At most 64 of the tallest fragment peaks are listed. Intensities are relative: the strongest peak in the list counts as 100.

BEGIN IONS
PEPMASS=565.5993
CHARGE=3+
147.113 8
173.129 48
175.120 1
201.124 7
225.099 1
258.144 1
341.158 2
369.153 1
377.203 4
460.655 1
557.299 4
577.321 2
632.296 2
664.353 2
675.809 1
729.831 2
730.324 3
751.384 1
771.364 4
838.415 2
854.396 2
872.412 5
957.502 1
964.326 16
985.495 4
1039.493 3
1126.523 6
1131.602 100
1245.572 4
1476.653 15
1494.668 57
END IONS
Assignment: SLGSSHSNSSSSSLTEK
Probability: 0.99
Modifications: none
Chemical formula: C66H111N21O31
Calculated mass: 1693.7755 Da
Bond coverage: 12 of 16
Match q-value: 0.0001
Order not fixed by the main ion series: S1-L2, N8-S9, S13-L14, T15-E16
Fragment assignments: 147.113 y1, 173.129 a2, 201.124 b2, 225.099 internal-SH, 258.144 b3, 369.153 internal-GSSH, 377.203 y3, 577.321 y5, 632.296 y12++, 664.353 y6, 675.809 y13++, 751.384 y7, 838.415 y8, 1039.493 y10, 1126.523 y11, 1245.572 y12-H2O, 1476.653 y15-H2O, 1494.668 y15

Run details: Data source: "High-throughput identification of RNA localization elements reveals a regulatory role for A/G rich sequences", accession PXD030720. Source organism: Mus musculus. The peptides come from proteins digested with trypsin. Instrument used: Q Exactive HF. Processing: isotope clusters collapsed and converted to charge 1; other peaks left as measured.